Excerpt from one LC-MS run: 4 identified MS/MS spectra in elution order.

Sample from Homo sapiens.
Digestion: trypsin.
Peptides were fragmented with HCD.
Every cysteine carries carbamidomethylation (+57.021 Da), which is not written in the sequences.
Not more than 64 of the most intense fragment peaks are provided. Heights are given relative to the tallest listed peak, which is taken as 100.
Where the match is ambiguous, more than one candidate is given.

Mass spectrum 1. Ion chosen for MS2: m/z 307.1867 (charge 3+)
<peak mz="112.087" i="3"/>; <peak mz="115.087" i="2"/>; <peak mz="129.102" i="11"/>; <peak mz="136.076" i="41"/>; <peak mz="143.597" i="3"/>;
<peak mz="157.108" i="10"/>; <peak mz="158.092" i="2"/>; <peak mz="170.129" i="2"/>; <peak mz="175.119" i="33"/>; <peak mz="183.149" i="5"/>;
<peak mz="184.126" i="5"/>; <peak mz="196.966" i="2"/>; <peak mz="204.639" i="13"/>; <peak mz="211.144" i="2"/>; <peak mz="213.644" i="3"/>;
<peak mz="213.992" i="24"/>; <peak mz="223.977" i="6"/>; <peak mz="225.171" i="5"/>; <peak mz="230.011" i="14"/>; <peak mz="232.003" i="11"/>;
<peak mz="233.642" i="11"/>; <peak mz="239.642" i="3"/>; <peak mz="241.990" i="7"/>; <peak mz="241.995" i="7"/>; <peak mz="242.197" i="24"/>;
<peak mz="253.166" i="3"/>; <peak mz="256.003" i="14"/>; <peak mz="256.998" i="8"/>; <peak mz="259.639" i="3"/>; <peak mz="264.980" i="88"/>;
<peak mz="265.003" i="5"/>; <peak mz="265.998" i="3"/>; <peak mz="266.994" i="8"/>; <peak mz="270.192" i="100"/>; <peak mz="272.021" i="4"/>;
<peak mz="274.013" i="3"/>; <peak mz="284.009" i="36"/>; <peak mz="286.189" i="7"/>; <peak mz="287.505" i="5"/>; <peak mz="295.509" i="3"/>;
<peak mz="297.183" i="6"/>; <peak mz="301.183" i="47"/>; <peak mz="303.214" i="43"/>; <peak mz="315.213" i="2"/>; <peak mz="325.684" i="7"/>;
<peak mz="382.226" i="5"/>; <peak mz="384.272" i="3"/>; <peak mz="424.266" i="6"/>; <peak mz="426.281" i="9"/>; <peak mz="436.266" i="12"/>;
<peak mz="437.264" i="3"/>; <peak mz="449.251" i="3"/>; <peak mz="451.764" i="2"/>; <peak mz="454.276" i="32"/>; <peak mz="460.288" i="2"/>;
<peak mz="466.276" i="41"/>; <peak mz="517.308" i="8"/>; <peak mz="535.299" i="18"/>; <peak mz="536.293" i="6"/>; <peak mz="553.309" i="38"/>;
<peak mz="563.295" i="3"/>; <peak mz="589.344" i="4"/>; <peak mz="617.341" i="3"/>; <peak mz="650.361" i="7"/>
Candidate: RLPSYKR
Reliability: 99%
Modified residues: none | Precursor mass error: -1.8 ppm | Stretches of unproven order: none
Ion assignments:
| m/z | ion |
|---|---|
| 175.119 | y1 |
| 303.214 | y2 |
| 466.276 | y3 |
| 233.642 | y3²⁺ |
| 553.309 | y4 |
| 650.361 | y5 |
| 325.684 | y5²⁺ |
| 382.226 | y6²⁺ |
| 270.192 | b2 |
| 184.126 | b3²⁺ |
| 454.276 | b4 |
| 617.341 | b5 |
| 157.108 | y1-H2O |
| 158.092 | y1-NH3 |
| 286.189 | y2-NH3 |
| 143.597 | y2-NH3²⁺ |
| 449.251 | y3-NH3 |
| 535.299 | y4-H2O |
| 253.166 | b2-NH3 |
| 436.266 | b4-H2O |
| 242.197 | a2 |
| 426.281 | a4 |
| 589.344 | a5 |
| 301.183 | precursor-H2O³⁺ |
| 183.149 | internal-LP-CO |
| 211.144 | internal-LP |
| 112.087 | Imm-R-NH3 |
| 136.076 | Imm-Y |

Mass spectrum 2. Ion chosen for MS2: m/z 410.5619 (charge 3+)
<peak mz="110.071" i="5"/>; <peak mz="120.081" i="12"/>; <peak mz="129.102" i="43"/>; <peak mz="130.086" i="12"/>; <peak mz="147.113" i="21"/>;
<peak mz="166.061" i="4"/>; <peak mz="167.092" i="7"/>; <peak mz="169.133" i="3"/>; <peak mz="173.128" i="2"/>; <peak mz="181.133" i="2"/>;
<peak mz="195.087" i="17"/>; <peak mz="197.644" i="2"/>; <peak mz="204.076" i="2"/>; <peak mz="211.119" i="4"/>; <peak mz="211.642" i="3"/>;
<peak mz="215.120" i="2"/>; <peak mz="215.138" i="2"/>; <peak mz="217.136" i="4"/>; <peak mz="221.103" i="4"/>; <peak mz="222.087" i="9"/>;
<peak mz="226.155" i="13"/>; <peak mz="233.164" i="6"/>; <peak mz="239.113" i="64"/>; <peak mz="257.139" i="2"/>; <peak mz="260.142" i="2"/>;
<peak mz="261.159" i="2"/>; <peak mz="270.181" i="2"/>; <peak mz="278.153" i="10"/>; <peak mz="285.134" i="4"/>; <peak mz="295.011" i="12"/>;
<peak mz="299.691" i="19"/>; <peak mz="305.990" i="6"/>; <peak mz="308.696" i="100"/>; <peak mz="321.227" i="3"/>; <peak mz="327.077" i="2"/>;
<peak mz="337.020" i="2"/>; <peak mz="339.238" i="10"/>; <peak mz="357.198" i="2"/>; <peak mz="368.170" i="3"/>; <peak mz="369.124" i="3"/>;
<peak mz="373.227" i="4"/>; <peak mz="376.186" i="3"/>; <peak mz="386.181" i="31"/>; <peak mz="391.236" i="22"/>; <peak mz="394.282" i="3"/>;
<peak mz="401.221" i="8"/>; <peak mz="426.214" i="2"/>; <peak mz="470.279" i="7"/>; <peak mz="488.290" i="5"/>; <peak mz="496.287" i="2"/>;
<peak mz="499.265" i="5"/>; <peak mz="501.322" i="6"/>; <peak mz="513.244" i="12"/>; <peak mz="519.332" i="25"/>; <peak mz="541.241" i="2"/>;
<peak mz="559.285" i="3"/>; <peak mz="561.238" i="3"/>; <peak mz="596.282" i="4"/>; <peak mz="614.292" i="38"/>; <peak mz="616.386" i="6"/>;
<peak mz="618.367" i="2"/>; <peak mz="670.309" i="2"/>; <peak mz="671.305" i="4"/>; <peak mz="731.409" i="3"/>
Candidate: THFLDPKLMK
Reliability: 99%
Modified residues: none | Precursor mass error: +0.0 ppm | Stretches of unproven order: T1-H2
Ion assignments:
| m/z | ion |
|---|---|
| 147.113 | y1 |
| 278.153 | y2 |
| 391.236 | y3 |
| 519.332 | y4 |
| 616.386 | y5 |
| 308.696 | y5²⁺ |
| 731.409 | y6 |
| 496.287 | y8²⁺ |
| 239.113 | b2 |
| 386.181 | b3 |
| 499.265 | b4 |
| 614.292 | b5 |
| 129.102 | y1-H2O |
| 130.086 | y1-NH3 |
| 260.142 | y2-H2O |
| 373.227 | y3-H2O |
| 501.322 | y4-H2O |
| 221.103 | b2-H2O |
| 368.170 | b3-H2O |
| 596.282 | b5-H2O |
| 211.119 | a2 |
| 226.155 | internal-PK |
| 233.164 | internal-FL-CO |
| 257.139 | internal-HF-CO |
| 261.159 | internal-FL |
| 285.134 | internal-HF |
| 339.238 | internal-PKL |
| 376.186 | internal-FLD |
| 470.279 | internal-PKLM |
| 513.244 | internal-HFLD |
| 110.071 | Imm-H |
| 120.081 | Imm-F |

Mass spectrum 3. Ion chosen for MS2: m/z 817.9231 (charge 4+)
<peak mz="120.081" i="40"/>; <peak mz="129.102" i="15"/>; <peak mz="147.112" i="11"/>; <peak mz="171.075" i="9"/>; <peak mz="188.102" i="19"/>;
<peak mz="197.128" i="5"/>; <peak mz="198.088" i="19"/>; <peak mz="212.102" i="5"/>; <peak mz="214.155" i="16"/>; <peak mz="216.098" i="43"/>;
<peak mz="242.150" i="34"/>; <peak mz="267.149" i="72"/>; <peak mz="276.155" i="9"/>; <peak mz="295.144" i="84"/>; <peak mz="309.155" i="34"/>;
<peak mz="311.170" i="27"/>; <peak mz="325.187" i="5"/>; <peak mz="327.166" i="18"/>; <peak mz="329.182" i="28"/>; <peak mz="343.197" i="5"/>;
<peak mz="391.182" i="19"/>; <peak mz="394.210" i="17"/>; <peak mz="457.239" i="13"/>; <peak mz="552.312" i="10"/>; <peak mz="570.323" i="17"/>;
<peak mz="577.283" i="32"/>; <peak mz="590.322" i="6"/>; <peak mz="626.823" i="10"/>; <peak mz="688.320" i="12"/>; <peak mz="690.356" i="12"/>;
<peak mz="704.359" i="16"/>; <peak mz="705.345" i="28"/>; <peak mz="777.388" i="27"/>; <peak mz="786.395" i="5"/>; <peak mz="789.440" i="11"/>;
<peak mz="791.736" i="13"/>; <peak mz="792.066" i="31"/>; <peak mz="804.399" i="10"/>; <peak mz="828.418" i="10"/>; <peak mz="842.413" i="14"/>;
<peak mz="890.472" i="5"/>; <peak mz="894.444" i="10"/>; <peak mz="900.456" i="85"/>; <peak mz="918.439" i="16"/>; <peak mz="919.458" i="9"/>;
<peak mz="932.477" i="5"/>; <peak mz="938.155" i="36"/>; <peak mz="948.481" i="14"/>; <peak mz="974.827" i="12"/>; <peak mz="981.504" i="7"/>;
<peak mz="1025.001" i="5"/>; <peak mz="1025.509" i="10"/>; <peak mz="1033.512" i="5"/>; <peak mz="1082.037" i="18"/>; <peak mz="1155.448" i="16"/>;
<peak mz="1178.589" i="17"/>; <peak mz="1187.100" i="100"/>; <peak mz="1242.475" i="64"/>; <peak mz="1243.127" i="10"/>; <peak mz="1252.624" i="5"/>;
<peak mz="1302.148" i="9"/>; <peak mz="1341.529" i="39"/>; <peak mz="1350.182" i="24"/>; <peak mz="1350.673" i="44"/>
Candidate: NTIQLPTQPLNSEEWDKLKEDLKENTGK
Reliability: 90%
Modified residues: none | Precursor mass error: +0.3 ppm | Stretches of unproven order: N1-T2, P6-Q8, P9-L10, E13-K19, E20-D21, L22-G27
Ion assignments:
| m/z | ion |
|---|---|
| 147.112 | y1 |
| 789.440 | y7 |
| 1033.512 | y9 |
| 981.504 | y16²⁺ |
| 1025.001 | y17²⁺ |
| 1082.037 | y18²⁺ |
| 1187.100 | y20²⁺ |
| 791.736 | y20³⁺ |
| 1350.182 | y23²⁺ |
| 900.456 | y23³⁺ |
| 938.155 | y24³⁺ |
| 216.098 | b2 |
| 329.182 | b3 |
| 457.239 | b4 |
| 570.323 | b5 |
| 129.102 | y1-H2O |
| 1178.589 | y20-NH3²⁺ |
| 198.088 | b2-H2O |
| 311.170 | b3-H2O |
| 552.312 | b5-H2O |
| 188.102 | a2 |
| 309.155 | internal-PTQ-H2O |
| 325.187 | internal-PLN |
| 327.166 | internal-PTQ |
| 343.197 | internal-TIQ |
| 792.066 | y20³⁺ iso1 |
| 1025.509 | y17²⁺ iso1 |
| 1350.673 | y23²⁺ iso1 |

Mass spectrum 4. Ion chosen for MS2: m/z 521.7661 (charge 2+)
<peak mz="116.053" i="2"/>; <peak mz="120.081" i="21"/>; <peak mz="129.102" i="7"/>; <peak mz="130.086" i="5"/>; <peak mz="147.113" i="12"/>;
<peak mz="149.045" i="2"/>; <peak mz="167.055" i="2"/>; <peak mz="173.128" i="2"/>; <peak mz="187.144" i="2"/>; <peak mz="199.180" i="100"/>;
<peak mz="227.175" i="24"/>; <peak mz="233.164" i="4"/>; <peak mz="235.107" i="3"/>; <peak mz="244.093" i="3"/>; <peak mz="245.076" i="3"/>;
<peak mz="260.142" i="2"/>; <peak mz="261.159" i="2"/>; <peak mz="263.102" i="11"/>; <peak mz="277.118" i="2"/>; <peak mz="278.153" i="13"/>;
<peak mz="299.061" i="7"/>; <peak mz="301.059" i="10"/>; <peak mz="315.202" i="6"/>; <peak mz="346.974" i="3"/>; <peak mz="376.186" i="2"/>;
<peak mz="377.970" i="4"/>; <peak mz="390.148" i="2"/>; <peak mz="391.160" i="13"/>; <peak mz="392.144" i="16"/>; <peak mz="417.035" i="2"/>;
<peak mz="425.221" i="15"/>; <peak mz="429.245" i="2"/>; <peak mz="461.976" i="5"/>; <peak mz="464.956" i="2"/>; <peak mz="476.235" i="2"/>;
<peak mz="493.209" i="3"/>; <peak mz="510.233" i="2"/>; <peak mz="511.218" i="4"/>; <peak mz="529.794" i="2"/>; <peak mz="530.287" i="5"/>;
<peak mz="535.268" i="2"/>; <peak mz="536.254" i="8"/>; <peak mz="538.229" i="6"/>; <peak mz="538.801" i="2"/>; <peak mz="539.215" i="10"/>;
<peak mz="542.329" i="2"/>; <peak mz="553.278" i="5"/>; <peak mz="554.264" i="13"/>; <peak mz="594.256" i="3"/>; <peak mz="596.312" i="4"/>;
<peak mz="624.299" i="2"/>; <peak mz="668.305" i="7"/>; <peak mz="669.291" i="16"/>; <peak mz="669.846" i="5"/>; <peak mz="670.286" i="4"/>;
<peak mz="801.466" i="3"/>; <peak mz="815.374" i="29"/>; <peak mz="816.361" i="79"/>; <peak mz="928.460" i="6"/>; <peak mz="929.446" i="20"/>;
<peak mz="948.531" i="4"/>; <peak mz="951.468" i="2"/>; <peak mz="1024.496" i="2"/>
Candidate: LLFDQ[+0.9840]FMK
Reliability: 98%
Modified residues: deamidation on Q5 | Precursor mass error: -2.7 ppm | Stretches of unproven order: none
Ion assignments:
| m/z | ion |
|---|---|
| 147.113 | y1 |
| 278.153 | y2 |
| 425.221 | y3 |
| 554.264 | y4 |
| 669.291 | y5 |
| 816.361 | y6 |
| 929.446 | y7 |
| 227.175 | b2 |
| 129.102 | y1-H2O |
| 130.086 | y1-NH3 |
| 260.142 | y2-H2O |
| 536.254 | y4-H2O |
| 199.180 | a2 |
| 233.164 | internal-LF-CO |
| 235.107 | internal-FD-CO |
| 245.076 | internal-DQ[+0.9840] |
| 261.159 | internal-LF |
| 263.102 | internal-FD |
| 277.118 | internal-Q[+0.9840]F |
| 376.186 | internal-LFD |
| 392.144 | internal-FDQ[+0.9840] |
| 539.215 | internal-FDQ[+0.9840]F |
| 120.081 | Imm-F |